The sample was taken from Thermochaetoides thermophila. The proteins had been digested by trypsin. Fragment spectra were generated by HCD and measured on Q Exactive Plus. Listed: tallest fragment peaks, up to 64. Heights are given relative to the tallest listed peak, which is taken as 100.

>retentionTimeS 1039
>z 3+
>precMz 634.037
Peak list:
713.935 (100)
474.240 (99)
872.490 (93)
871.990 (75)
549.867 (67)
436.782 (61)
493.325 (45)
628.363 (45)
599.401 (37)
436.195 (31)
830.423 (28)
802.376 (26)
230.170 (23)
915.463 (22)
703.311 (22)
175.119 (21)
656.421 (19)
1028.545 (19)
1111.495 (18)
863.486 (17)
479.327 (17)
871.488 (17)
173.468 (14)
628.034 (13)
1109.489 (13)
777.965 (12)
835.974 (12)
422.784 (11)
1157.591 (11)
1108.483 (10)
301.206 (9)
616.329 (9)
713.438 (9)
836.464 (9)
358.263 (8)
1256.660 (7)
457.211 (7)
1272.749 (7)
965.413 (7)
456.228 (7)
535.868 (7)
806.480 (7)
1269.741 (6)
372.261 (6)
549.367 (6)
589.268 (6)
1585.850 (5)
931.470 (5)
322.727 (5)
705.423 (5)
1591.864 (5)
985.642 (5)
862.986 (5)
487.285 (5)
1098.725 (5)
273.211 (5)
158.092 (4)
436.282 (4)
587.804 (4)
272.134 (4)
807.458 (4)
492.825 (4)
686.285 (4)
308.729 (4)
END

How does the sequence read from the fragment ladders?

Precursor m/z = 634.037, charge = 3+, neutral mass = 1899.089 Da.

The y-ion series, read from the C-terminus, with a start of 19.018 (water plus a proton):
y1 175.119: +156.101 = R
y ion 474.240: +299.121 = a gap of unknown composition
y ion 589.268: +115.028 = D
y ion 703.311: +114.043 = N
y ion 802.376: +99.065 = V
y ion 915.463: +113.087 = L/I
y ion 1028.545: +113.082 = L/I
y ion 1157.591: +129.046 = E
y ion 1256.660: +99.069 = V
From the final y ion to the whole peptide (MH+): 643.44 = maybe G + K(+229.16), after taking off the terminal +229.16; order not shown

b ions, from the N-terminus, starting at a proton (1.007):
b ion 985.642: +984.635 = a gap of unknown composition
b ion 1098.725: +113.083 = L/I

Combined: (643.44 Da)VELLVND(299.121 Da)R. These steps give only the mass of each gap. Leu and Ile weigh the same, so both are written L.

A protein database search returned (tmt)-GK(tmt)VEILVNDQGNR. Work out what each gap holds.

643.44: (tmt)-GK(tmt), 643.442 by calculation
299.121: QGN, 299.123 by calculation
Calculated mass 1899.094 Da; observed 1899.089 Da.

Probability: 99%
Fragment ions:
158.09: y1-NH3
175.12: y1
230.17: whole tag
272.13: y2-NH3
322.73: b2^2
372.26: b3^2
436.78: b4^2
456.23: y4-H2O
457.21: y4-NH3
474.24: y4
493.33: b5^2
549.87: b6^2
589.27: y5
599.40: b7^2
628.03: parent-H2O^3
628.36: parent-NH3^3
656.42: b8^2
686.29: y6-NH3
703.31: y6
705.42: b9-NH3^2
713.94: b9^2
777.97: b10^2
802.38: y7
806.48: b11^2
807.46: y12^2
915.46: y8
985.64: b5
1028.55: y9
1098.73: b6
1157.59: y10
1256.66: y11